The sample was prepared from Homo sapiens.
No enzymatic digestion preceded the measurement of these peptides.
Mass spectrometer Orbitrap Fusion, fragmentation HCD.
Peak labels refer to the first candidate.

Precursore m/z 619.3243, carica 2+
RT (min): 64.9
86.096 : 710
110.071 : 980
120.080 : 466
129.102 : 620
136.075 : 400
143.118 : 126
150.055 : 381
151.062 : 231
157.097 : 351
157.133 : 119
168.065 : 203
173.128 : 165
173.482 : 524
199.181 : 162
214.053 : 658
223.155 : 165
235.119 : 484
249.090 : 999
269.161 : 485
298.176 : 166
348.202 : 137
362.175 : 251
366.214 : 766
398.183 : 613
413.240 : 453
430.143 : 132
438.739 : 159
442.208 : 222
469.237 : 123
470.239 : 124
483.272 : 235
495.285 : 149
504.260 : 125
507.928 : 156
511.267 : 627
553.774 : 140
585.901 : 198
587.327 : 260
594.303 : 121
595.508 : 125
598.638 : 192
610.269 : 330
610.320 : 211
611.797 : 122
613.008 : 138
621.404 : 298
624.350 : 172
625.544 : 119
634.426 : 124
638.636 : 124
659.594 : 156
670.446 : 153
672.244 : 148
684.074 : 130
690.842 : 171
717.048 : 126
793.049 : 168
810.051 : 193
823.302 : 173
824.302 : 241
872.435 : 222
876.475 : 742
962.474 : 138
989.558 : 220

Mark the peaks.
269.161 -> y2, 366.214 -> y3, 876.475 -> y7, 438.739 -> y7++, 989.558 -> y8, 495.285 -> y8++, 249.090 -> b2, 362.175 -> b3, 872.435 -> b7, 553.774 -> b9++, 348.202 -> y3-H2O, 298.176 -> b3-CH4SO, 587.327 -> p-CH4SO++, 610.320 -> p-H2O++, 398.183 -> internal PYH, 511.267 -> internal LPYH, 86.096 -> Imm-L/I, 110.071 -> Imm-H, 136.075 -> Imm-Y

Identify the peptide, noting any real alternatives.
TM[+15.9949]LPYHIPHL [secure, 99%]

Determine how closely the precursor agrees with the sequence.
The theoretical value, m/z 619.3235, yields a relative error of +1.2 ppm.

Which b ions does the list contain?
b2, b3, b7 and b9.

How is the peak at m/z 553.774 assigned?
The signal at m/z 553.774 corresponds to b9++, namely the first 9 residues (TMLPYHIPH), charge 2+.

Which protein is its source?
E3 ubiquitin-protein ligase listerin (LTN1, O94822), residues 1554 to 1563.